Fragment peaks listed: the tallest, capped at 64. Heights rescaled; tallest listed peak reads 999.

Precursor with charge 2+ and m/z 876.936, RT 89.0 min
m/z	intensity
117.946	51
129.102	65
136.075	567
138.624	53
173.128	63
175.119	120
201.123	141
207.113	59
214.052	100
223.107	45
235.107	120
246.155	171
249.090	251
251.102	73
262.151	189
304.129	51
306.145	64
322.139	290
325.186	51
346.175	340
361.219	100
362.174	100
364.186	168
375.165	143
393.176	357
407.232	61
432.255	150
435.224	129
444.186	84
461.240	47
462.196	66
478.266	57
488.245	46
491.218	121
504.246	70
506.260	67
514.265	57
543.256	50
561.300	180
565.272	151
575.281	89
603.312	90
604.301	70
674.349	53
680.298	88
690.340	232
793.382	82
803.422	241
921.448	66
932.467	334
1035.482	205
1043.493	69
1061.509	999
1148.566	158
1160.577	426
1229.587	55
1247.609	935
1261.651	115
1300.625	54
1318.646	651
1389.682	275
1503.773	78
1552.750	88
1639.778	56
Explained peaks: 1061.51 (y_9), 1247.61 (y_11), 1318.65 (y_12), 136.08 (imm. Y), 1160.58 (y_10), 393.18 (internal SYAA), 346.18 (b_3-H2O), 932.47 (y_8), 322.14 (internal SYA), 1389.68 (y_13), 803.42 (y_7), 690.34 (y_6), 262.15 (y_2), 561.30 (y_5), 364.19 (b_3), 432.26 (y_4), 201.12 (b_2), 435.22 (b_4), 235.11 (internal YA), 175.12 (y_1), 361.22 (y_3), 575.28 (b_6-H2O), 1552.75 (y_14), 251.10 (internal SY), 1043.49 (y_9-H2O), 506.26 (b_5), 306.15 (internal YAA), 173.13 (a_2), 207.11 (internal YA-CO), 478.27 (a_5), 1639.78 (y_15), 1229.59 (y_11-H2O), 1300.63 (y_12-H2O), 674.35 (b_7-H2O), 304.13 (internal SYA-H2O), 488.25 (b_5-H2O), 223.11 (internal SY-CO)
Suggested sequence: ISYAASVEELEEAVSR (prob. 0.99)
Calculated mass: 1751.8578 Da | Matched intensity: 75% | Bonds covered: 15 of 15 | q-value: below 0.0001 | Neutral mass: 1751.857 Da | Stretches of unproven order: none

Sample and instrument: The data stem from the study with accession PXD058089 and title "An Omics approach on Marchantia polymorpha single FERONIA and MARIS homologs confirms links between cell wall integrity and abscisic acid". The sample analysed here came from Marchantia polymorpha. Sample details: run type: fraction series; material: thallus with rhizoids; pooled conditions: Tak-1, Tak-2, Mpfer-1, Mpmri-1; extract: strong cation exchange fractionation; fraction: SCX fraction 8. Digestion of the proteins employed trypsin. Instrument = Q Exactive Plus; fragmentation = HCD.